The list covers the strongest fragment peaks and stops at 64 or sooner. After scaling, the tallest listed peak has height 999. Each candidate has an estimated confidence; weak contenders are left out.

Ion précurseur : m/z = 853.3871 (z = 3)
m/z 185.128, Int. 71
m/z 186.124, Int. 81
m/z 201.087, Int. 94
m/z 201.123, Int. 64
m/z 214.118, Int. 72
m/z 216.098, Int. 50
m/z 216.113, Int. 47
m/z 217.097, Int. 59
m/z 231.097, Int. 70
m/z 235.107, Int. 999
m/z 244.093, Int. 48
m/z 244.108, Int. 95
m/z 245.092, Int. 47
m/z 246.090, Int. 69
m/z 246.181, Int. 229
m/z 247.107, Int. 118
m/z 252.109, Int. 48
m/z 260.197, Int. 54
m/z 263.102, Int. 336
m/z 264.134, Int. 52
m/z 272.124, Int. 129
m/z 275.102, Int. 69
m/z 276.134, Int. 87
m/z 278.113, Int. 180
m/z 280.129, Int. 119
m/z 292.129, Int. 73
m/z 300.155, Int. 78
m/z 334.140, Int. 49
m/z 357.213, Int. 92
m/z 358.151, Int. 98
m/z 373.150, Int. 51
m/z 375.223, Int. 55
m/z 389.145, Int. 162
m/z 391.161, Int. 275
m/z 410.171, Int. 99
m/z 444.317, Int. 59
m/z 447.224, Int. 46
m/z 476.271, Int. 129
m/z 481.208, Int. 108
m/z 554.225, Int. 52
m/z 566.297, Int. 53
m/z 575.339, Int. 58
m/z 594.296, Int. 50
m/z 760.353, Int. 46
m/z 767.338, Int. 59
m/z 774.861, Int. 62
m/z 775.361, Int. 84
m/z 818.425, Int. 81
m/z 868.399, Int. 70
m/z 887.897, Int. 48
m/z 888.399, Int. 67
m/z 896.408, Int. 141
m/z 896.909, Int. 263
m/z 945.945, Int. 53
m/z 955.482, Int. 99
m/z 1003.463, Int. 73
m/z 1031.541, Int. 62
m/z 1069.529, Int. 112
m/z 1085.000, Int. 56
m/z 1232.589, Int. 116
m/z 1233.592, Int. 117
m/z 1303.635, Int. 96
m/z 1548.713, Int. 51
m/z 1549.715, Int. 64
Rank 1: DFQYNVGWNMAYNHNEVTEVK
Est. probability: 0.99
PTMs: none | Calculated mass: 2557.1332 Da | Error: +2.4 ppm | Explained intensity: 74% | Cleavages seen: 15 of 20 | Neutral mass: 2557.139 Da
What each peak is: 235.107 a2, 263.102 b2, 391.161 b3, 896.909 y15 2+ isotope, 246.181 y2, 278.113 internal YN, 896.408 y15 2+, 476.271 y4, 1233.592 y10 isotope, 1232.589 y10, 1069.529 y9, 955.482 y8, 358.151 internal GWN, 1303.635 y11, 244.108 internal GW, 357.213 y3-H2O, 276.134 internal FQ, 775.361 y13 2+ isotope, 818.425 y7, 186.124 internal NV-CO, 292.129 internal QY, 214.118 internal NV, 231.097 internal TE, 246.090 internal NM, 888.399 y15-NH3 2+ isotope, 1549.715 y13 isotope, 201.123 internal VT, 774.861 y13 2+, 767.338 b6, 575.339 y5, 375.223 y3, 945.945 y16 2+, 264.134 internal QY-CO, 554.225 b4, 373.150 b3-H2O, 1548.713 y13, 216.098 internal NE-CO, 887.897 y15-NH3 2+, 244.093 internal NE, 252.109 internal NH, 245.092 b2-H2O, 216.113 internal GW-CO

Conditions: The protease here was trypsin. How were the spectra acquired? On Q Exactive, using HCD.